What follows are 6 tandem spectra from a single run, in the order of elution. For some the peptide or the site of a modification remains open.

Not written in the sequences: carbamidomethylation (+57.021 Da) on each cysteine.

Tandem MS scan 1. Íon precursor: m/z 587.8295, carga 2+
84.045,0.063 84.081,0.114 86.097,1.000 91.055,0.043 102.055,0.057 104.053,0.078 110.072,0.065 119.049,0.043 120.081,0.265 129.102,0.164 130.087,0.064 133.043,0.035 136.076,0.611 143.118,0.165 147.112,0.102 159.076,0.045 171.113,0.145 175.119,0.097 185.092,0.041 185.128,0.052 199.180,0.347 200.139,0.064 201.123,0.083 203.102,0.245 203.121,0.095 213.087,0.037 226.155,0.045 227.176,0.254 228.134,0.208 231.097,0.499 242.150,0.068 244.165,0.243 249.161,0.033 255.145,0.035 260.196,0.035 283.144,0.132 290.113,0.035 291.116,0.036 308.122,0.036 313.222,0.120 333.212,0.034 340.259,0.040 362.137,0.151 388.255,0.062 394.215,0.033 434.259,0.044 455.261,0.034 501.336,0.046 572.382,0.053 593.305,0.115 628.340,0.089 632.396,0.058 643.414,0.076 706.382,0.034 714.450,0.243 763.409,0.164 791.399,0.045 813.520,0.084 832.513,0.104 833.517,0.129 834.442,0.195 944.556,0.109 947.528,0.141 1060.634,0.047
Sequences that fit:
* TEMVAAAIGALK (confidence 99%)
Elemental formula: C51H91N13O16S
Calculated mass: 1173.6427 Da
Peptide ends: one end was not made by the enzyme
Annotation: {"y1": 147.11, "y2": 260.20, "y4": 388.26, "y5": 501.34, "y6": 572.38, "y7": 643.41, "y8": 714.45, "y9": 813.52, "y10": 944.56, "b2": 231.10, "b3": 362.14, "y1-H2O": 129.10, "y1-NH3": 130.09, "y3-H2O": 313.22, "b2-H2O": 213.09, "a2": 203.10, "VAA internal": 242.15, "E-H2O immonium": 84.05, "K-NH3 immonium": 84.08, "L/I immonium": 86.10, "E immonium": 102.06, "M immonium": 104.05}

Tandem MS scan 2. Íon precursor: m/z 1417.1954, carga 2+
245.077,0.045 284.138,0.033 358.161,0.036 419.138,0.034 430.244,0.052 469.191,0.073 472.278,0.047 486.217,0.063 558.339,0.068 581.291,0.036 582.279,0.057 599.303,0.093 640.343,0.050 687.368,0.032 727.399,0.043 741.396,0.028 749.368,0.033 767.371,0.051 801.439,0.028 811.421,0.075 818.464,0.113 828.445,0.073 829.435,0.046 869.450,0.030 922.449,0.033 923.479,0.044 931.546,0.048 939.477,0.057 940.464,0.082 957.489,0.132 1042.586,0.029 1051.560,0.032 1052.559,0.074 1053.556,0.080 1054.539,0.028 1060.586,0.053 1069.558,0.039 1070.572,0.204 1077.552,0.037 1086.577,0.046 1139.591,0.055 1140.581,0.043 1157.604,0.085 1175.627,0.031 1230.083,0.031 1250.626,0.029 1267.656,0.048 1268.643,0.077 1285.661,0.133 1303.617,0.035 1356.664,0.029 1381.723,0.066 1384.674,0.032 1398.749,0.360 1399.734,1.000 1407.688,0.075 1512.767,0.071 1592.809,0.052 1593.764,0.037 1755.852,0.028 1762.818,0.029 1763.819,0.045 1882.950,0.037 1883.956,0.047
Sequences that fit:
* LLFHETQTVYEDVFADKTFEEAAK isolated at M+2 (confidence 60%)
Annotation: {"y8": 923.48, "y15": 1762.82, "b5": 640.34, "b6": 741.40, "b7": 869.45, "b9": 1069.56, "y16-H2O^2": 922.45, "b9-H2O": 1051.56, "p-NH3^2": 1407.69, "b9-H2O iso1": 1052.56, "b9-H2O iso2": 1053.56, "y15 iso1": 1763.82}

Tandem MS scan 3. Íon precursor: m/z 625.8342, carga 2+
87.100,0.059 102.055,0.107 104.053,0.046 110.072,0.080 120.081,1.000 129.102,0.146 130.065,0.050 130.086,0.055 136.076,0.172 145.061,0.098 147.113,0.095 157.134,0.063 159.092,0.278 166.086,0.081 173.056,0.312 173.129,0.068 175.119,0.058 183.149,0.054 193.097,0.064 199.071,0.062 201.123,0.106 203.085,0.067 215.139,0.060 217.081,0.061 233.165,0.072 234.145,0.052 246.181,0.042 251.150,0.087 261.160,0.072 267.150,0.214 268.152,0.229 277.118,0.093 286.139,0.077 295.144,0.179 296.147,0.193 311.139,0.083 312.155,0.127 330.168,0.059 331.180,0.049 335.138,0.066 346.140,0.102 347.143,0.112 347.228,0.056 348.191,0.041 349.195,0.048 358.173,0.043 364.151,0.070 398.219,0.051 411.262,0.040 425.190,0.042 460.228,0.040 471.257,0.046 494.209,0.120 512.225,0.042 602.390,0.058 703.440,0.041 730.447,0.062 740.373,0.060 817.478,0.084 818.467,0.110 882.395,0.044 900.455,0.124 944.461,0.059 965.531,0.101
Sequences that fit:
* [+43.0058]-EIFDTLDKVK (confidence 90%)
Elemental formula: C56H91N13O19
Calculated mass: 1249.6554 Da
Annotation: {"y1": 147.11, "y2": 246.18, "y5": 602.39, "y6": 703.44, "y7": 818.47, "y8": 965.53, "b1": 173.06, "b2": 286.14, "y1-H2O": 129.10, "y1-NH3": 130.09, "a1": 145.06, "DTL-H2O internal": 312.16, "DTL internal": 330.17, "FDT-H2O internal": 346.14, "FDT internal": 364.15, "E immonium": 102.06, "F immonium": 120.08}

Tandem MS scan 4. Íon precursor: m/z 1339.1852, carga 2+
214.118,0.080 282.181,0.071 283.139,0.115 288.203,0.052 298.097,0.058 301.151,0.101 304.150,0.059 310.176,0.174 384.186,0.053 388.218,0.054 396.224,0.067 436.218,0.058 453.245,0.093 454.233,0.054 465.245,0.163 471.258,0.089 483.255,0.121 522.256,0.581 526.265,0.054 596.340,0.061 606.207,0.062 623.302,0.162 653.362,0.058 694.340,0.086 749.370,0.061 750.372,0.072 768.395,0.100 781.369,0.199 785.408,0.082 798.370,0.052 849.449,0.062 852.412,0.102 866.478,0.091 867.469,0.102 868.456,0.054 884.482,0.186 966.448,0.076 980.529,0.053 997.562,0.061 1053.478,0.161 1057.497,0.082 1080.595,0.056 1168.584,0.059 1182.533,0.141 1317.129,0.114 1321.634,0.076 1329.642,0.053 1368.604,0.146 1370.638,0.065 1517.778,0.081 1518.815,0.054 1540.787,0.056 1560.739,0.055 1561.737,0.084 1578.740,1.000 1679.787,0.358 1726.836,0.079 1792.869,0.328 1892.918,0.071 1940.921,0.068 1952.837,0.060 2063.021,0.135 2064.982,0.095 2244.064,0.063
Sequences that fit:
* VNSLSIGNVLTPLWESNASATPDYK isolated at M+1 (confidence 99%)
Elemental formula: C119H186N30O40
Calculated mass: 2675.3443 Da
Annotation: {"y2": 310.18, "y4": 522.26, "y5": 623.30, "y6": 694.34, "y7": 781.37, "y8": 852.41, "y9": 966.45, "y10": 1053.48, "y11": 1182.53, "y12": 1368.60, "y14": 1578.74, "y15": 1679.79, "y16": 1792.87, "y19": 2063.02, "b2": 214.12, "b3": 301.15, "b8": 785.41, "b9": 884.48, "b10": 997.56, "y14-H2O": 1560.74, "b3-H2O": 283.14, "b4-H2O": 396.22, "b5-H2O": 483.26, "b6-H2O": 596.34, "b7-H2O": 653.36, "b8-NH3": 768.40, "b9-H2O": 866.48, "b10-NH3": 980.53, "b11-H2O": 1080.60, "PLWE internal": 526.27, "y14-H2O iso1": 1561.74}

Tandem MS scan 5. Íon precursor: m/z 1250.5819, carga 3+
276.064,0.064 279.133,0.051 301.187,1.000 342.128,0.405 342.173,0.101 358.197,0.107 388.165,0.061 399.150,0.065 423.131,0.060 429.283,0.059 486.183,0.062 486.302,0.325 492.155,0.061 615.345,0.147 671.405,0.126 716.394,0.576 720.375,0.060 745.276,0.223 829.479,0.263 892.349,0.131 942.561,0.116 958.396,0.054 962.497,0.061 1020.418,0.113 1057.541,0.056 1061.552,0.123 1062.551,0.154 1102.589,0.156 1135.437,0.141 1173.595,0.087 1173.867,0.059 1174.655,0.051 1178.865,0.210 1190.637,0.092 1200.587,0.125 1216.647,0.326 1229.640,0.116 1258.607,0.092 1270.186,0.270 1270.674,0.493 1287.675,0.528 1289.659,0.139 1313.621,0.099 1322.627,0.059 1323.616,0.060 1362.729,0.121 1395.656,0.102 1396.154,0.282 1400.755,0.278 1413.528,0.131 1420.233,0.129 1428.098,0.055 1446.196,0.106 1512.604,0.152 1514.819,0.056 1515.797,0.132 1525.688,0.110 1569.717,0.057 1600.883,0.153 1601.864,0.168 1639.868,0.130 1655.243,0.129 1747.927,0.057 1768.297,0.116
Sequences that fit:
* VNPEDGSCVFQ[+0.9840]DYDVCDFSLLANCLITEGKPGK isolated at M+1 (confidence 80%)
* VNPEDGSCVFQDYDVCDFSLLANCLITEGKPGK isolated at M+2 (confidence 10%)
Annotation (first sequence): {"y3": 301.19, "y4": 429.28, "y5": 486.30, "y6": 615.35, "y7": 716.39, "y8": 829.48, "y9": 942.56, "y10": 1102.59, "y11": 1216.65, "y12": 1287.68, "y13": 1400.76, "y15": 1600.88, "y16": 1747.93, "y19^2": 1061.55, "y21^2": 1200.59, "y23^2": 1322.63, "y24^2": 1396.15, "y26^2": 1525.69, "y29^2": 1655.24, "y31^2": 1768.30, "b9": 958.40, "b13": 1512.60, "y23-H2O^2": 1313.62, "CD internal": 276.06, "PED internal": 342.13, "NCL internal": 388.17, "PEDG internal": 399.15, "CDF internal": 423.13, "PEDGS internal": 486.18}

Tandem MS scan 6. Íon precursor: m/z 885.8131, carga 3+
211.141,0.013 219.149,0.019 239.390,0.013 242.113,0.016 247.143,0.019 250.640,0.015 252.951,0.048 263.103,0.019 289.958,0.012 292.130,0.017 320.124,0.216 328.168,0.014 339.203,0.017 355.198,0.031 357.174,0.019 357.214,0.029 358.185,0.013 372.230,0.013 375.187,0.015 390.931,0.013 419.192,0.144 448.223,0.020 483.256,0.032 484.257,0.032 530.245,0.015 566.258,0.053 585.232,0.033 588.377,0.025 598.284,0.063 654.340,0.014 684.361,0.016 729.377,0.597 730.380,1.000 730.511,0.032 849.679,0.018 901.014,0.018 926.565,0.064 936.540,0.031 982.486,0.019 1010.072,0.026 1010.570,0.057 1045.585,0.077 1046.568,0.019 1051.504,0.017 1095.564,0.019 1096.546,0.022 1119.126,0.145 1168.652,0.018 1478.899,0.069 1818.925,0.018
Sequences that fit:
* [+43.0058]-EFVFAFANAHPVKDLPAAVLNLTK (confidence 40%)
Annotation: {"y5": 588.38, "y9": 926.57, "y14": 1478.90, "y17^2": 901.01, "y18^2": 936.54, "y19^2": 1010.07, "y20^2": 1045.59, "y21^2": 1119.13, "y22^2": 1168.65, "b2": 320.12, "b3": 419.19, "b4": 566.26, "a2": 292.13, "PAAV internal": 339.20, "KDL internal": 357.21, "y19^2 iso1": 1010.57}

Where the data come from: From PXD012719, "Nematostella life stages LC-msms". The sample was prepared from Nematostella vectensis. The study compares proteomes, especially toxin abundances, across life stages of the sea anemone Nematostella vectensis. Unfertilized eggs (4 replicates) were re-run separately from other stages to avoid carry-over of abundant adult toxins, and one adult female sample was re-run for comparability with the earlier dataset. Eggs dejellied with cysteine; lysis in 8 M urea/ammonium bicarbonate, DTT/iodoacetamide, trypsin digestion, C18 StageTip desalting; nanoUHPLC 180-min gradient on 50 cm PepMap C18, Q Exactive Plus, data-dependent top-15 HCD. Protein cleavage by trypsin. MS/MS fragmentation: HCD.